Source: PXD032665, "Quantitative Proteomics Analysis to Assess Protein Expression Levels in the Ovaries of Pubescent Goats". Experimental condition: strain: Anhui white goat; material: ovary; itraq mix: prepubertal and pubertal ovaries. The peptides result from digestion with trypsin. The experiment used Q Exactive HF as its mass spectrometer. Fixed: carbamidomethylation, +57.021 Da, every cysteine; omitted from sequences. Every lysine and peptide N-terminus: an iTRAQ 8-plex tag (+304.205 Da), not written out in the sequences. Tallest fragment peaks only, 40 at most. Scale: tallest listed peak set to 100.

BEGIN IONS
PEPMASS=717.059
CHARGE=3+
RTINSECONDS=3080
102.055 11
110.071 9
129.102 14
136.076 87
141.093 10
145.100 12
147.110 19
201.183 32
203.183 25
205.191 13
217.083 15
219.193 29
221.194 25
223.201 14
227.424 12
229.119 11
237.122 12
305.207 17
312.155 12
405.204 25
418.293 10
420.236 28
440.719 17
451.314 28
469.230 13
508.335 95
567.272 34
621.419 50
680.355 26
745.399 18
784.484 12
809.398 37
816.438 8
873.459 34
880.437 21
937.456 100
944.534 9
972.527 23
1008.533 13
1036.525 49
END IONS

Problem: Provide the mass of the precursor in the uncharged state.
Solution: First m/z − 1.00728, then × 3: 2148.155 Da.

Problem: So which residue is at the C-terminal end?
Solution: Lysine, K.

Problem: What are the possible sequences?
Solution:
* DM(ox)LEAGVLDTYLGK (very high, 99%)

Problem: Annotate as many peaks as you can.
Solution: y1 = 451.314, y2 = 508.335, y3 = 621.419, y4 = 784.484, b1 = 420.236, b2 = 567.272, b3 = 680.355, b4 = 809.398, b5 = 880.437, b6 = 937.456, b7 = 1036.525, b4-CH4SO = 745.399, b5-CH4SO = 816.438, b6-CH4SO = 873.459, b7-CH4SO = 972.527, a7 = 1008.533, int DT = 217.083, int LD = 229.119, imm E = 102.055, imm Y = 136.076